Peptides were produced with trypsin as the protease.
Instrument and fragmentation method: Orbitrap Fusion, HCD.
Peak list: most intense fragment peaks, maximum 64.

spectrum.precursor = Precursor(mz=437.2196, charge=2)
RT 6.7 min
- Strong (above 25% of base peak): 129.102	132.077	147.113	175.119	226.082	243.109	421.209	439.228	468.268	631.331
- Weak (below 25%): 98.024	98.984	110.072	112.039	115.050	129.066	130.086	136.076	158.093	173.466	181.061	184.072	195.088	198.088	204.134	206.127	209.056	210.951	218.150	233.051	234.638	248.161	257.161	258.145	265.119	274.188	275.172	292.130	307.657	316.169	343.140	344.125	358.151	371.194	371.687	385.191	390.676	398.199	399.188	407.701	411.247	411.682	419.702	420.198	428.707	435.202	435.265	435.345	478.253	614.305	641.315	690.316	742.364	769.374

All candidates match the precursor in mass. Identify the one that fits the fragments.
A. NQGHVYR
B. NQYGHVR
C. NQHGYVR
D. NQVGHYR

Option B.

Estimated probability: 0.99
Assignments: Imm-H = 110.072, Imm-Y = 136.076, y1-NH3 = 158.093, y1 = 175.119, GH internal = 195.088, b2-NH3 = 226.082, y4²⁺ = 234.638, b2 = 243.109, y2-NH3 = 257.161, y2 = 274.188, QY internal = 292.130, y5-NH3²⁺ = 307.657, y5²⁺ = 316.169, YGH internal = 358.151, y6-NH3²⁺ = 371.687, y3 = 411.247, prec-NH3²⁺ = 428.707, y4 = 468.268, y5-NH3 = 614.305, y5 = 631.331, y6-NH3 = 742.364